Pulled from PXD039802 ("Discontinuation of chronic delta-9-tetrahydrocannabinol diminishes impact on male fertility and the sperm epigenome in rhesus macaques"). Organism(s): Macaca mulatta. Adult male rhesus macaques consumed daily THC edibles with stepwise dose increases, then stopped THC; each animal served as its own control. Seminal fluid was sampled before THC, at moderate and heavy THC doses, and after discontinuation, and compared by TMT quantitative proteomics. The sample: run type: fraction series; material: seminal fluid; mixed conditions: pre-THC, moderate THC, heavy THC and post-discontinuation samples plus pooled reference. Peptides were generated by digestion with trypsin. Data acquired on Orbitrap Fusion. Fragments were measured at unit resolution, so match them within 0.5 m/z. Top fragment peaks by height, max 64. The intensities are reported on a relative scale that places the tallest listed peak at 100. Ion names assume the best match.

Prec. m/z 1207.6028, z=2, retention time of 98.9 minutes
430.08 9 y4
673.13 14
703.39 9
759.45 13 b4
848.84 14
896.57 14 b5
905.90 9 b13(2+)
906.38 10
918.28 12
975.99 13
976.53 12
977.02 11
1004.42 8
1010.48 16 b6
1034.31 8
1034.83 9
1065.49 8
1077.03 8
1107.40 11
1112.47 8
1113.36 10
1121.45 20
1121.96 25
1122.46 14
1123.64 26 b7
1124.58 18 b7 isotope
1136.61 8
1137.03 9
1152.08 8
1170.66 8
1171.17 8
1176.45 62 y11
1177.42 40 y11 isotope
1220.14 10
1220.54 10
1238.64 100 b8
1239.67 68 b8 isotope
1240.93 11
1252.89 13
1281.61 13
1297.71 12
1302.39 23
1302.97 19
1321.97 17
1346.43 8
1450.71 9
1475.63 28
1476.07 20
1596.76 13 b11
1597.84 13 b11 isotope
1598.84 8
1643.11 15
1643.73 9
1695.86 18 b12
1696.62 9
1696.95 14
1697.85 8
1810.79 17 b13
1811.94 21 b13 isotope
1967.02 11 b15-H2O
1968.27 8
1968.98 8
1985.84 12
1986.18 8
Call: (+304.21)-VELLHNIDPNFVDSSPC(+57.02)PG [99%]
Formula: C100[13C]7H165N25[15N]2O34S
Monoisotopic mass: 2413.1909 Da
Precursor mass error: +0.1 ppm
Cleavages seen: 9 of 18
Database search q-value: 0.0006
Measured neutral mass: 2413.191 Da
Termini: one end was not made by the enzyme